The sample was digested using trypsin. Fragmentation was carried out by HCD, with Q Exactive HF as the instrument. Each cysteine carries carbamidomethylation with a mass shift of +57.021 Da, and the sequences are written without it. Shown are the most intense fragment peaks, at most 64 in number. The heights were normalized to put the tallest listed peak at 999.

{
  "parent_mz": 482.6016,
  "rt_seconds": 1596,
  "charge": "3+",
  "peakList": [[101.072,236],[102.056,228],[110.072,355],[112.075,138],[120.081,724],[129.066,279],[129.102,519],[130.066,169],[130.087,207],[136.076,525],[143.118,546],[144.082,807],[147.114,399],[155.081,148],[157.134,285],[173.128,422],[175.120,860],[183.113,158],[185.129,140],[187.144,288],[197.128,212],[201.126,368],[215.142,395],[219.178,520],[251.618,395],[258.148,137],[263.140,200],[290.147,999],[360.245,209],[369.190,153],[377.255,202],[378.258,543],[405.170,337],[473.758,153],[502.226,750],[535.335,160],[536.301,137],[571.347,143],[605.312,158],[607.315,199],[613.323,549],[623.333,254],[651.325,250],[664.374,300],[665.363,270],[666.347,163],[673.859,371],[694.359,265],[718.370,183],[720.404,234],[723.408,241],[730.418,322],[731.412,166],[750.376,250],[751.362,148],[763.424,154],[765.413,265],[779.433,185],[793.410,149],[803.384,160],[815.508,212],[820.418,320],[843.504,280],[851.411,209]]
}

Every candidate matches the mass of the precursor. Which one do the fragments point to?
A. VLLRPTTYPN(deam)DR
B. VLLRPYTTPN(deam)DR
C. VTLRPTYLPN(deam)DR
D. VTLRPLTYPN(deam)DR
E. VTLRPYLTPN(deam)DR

E, sequence VTLRPYLTPN(deam)DR. The b and y ions that match come to 6 for A, 7 for B, 8 for C, 8 for D and 10 for E.

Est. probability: 99%
Marked peaks:
* 136.076 = imm Y
* 173.128 = a2
* 175.120 = y1
* 183.113 = b2-H2O
* 201.126 = b2
* 251.618 = y4^2+
* 290.147 = y2
* 405.170 = y3
* 502.226 = y4
* 623.333 = y10^2+
* 673.859 = y11^2+
* 730.418 = b6
* 843.504 = b7